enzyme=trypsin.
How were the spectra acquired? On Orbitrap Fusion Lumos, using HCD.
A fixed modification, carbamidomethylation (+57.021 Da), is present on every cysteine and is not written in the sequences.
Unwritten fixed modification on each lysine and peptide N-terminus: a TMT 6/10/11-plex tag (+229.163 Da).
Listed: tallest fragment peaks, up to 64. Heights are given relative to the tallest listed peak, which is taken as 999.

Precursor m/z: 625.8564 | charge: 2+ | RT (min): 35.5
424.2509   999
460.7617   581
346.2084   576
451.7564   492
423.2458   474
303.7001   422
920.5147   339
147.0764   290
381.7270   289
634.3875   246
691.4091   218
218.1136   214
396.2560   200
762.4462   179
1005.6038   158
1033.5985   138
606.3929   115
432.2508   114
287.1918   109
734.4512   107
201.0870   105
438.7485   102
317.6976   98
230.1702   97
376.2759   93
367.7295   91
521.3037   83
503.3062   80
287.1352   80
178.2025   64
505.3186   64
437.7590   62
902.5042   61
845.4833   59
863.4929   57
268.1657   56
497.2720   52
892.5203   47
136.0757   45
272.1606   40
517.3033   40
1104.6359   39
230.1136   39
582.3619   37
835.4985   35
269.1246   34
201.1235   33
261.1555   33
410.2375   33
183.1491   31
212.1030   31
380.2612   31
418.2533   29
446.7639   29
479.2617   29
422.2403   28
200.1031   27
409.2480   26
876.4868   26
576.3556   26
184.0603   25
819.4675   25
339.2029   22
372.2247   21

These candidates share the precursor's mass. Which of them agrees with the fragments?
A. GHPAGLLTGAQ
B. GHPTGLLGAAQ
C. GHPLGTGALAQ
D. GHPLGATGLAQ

It is D, GHPLGATGLAQ.

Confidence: 99%
Assignments: 147.0764: y1 | 200.1031: y2-H2O | 201.0870: y2-NH3 | 212.1030: GAT-H2O internal | 218.1136: y2 | 230.1136: GAT internal | 230.1702: tag ion | 268.1657: PLG internal | 272.1606: TGL internal | 287.1352: GATG internal | 287.1918: b1 | 339.2029: PLGA internal | 346.2084: b5++ | 381.7270: b6++ | 396.2560: a2 | 423.2458: b7-H2O++ | 424.2509: b2 | 432.2508: b7++ | 451.7564: b8-H2O++ | 460.7617: b8++ | 497.2720: PLGATG internal | 517.3033: b9++ | 521.3037: b3 | 606.3929: a4 | 634.3875: b4 | 691.4091: b5 | 734.4512: a6 | 762.4462: b6 | 835.4985: a7 | 845.4833: b7-H2O | 863.4929: b7 | 892.5203: a8 | 902.5042: b8-H2O | 920.5147: b8 | 1005.6038: a9 | 1033.5985: b9 | 1104.6359: b10